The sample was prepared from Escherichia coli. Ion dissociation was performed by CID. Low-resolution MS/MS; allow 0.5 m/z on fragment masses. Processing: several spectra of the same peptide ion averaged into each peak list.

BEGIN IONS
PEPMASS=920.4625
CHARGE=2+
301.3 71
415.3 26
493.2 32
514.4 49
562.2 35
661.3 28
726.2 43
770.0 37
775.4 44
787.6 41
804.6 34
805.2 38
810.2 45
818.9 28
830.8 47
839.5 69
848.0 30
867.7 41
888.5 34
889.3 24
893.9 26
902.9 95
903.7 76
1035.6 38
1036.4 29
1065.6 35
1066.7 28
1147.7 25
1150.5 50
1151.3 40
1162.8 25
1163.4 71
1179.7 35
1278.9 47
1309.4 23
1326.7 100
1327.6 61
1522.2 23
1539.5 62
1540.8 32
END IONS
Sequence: YHNFKDFINFPNVGK (prob. 0.99)
Formula: C88H122N22O22
Theoretical neutral mass: 1838.9104 Da
Share of listed intensity explained: 48%
Source protein: Polyphosphate kinase (ppk, P0A7B1)
Protein positions: 294-308
Protein's organism: Escherichia coli
Peak annotations:
| m/z | ion |
|---|---|
| 514.4 | y5 |
| 661.3 | y6 |
| 775.4 | y7 |
| 888.5 | y8 |
| 1035.6 | y9 |
| 1150.5 | y10 |
| 1278.9 | y11 |
| 301.3 | b2 |
| 415.3 | b3 |
| 562.2 | b4 |
| 805.2 | b6 |
| 1065.6 | b8 |
| 1179.7 | b9 |
| 1326.7 | b10 |
| 818.9 | b13++ |
| 1036.4 | y9 isotope |
| 1066.7 | b8 isotope |
| 1151.3 | y10 isotope |
| 1327.6 | b10 isotope |